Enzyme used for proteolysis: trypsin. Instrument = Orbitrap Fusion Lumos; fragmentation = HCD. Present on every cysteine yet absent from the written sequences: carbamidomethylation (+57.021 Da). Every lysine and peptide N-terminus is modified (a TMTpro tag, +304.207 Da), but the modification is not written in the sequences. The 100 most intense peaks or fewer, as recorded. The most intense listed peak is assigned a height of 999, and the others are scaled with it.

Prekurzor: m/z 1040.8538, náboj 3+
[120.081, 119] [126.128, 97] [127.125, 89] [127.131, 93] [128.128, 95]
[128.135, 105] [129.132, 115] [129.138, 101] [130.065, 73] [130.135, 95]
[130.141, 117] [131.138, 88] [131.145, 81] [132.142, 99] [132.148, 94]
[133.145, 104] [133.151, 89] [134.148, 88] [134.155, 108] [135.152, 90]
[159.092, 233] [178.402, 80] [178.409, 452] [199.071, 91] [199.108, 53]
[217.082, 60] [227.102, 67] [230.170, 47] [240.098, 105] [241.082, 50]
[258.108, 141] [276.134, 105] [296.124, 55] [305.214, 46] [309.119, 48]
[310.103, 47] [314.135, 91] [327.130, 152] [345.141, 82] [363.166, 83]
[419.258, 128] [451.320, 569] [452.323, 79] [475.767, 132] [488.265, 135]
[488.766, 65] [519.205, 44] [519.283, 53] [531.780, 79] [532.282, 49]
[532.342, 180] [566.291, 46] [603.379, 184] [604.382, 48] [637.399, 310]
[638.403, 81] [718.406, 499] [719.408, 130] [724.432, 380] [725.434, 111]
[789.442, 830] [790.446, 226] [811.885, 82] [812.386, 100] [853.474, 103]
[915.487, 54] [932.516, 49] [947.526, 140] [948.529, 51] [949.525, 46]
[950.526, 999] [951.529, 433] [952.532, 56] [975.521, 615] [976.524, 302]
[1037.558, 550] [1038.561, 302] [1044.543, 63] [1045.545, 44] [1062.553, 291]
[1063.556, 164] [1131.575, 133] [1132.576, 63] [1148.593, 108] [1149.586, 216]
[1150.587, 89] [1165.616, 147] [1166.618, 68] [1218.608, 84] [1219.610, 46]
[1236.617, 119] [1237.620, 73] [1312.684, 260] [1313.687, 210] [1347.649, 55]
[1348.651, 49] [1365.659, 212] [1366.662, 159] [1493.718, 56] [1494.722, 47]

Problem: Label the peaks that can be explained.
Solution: y1 +K 451.320 | y2 +W 637.399 | y3 +S 724.432 | y4 +E 853.474 | y5 +P 950.526 | y5(2+) 475.767 | y6 +S 1037.558 | y6(2+) 519.283 | y7 +Q 1165.616 | y8 +F 1312.684 | b1 +N 419.258 | b2 +I 532.342 | b3 +A 603.379 | b4 +D 718.406 | b5 +A 789.442 | b6 +W 975.521 | b7 +S 1062.553 | b8 +S 1149.586 | b9 +S 1236.617 | b10 +E 1365.659 | b11 +Q 1493.718 | y5-H2O 932.516 | y7-NH3 1148.593 | b7-H2O 1044.543 | b8-H2O 1131.575 | b9-H2O 1218.608 | b10-H2O 1347.649 | a6 947.526 | SE-H2O internal 199.071 | PE-CO internal 199.108 | SE internal 217.082 | PE internal 227.102 | EQ-H2O internal 240.098 | EQ internal 258.108 | FQ internal 276.134 | SPE-H2O internal 296.124 | SPE internal 314.135 | SEQ-H2O internal 327.130 | SEQ internal 345.141 | FQS internal 363.166 | imm F 120.081 | imm W 159.092 | intact tag 305.214 | reporter 126.128 | reporter 127.125 | reporter 127.131 | reporter 128.128 | reporter 128.135 | reporter 129.132 | reporter 129.138 | reporter 130.135 | reporter 130.141 | reporter 131.138 | reporter 131.145 | reporter 132.142 | reporter 132.148 | reporter 133.145 | reporter 133.151 | reporter 134.148 | reporter 134.155 | reporter 135.152 | y1 13C 452.323 | b3 13C 604.382 | y2 13C 638.403 | b4 13C 719.408 | y3 13C 725.434 | b5 13C 790.446 | a6 13C 948.529 | a6 13C2 949.525 | y5 13C 951.529 | y5 13C2 952.532 | b6 13C 976.524 | y6 13C 1038.561 | b7-H2O 13C 1045.545 | b7 13C 1063.556 | b8-H2O 13C 1132.576 | b8 13C 1150.587 | y7 13C 1166.618 | b9-H2O 13C 1219.610 | b9 13C 1237.620 | y8 13C 1313.687 | b10-H2O 13C 1348.651 | b10 13C 1366.662 | b11 13C 1494.722

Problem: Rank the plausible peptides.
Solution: NIADAWSSSEQESVFQSPESWK
Assignment confidence: firm, 99%

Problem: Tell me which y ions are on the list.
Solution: y1, y2, y3, y4, y5, y6, y7 and y8.

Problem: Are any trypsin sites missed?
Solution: No.

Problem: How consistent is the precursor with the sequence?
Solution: Against the calculated m/z of 1040.8517, the error is +2.0 ppm.